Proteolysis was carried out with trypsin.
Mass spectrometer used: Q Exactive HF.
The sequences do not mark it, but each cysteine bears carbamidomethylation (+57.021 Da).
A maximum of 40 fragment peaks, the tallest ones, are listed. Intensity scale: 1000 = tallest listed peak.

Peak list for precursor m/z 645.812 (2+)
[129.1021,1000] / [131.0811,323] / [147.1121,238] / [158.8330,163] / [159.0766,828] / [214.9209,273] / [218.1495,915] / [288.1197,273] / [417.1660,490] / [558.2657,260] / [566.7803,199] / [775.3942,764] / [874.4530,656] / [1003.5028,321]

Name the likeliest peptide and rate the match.
SAEEVKENGEAK (firm)

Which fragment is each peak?
147.1121 is y1 +K; 218.1495 is y2 +A; 775.3942 is y7; 874.4530 is y8 +V; 1003.5028 is y9 +E; 566.7803 is y10++ +E; 159.0766 is b2 +SA; 288.1197 is b3 +E; 417.1660 is b4 +E; 129.1021 is y1-H2O; 558.2657 is y10-NH3++; 131.0811 is a2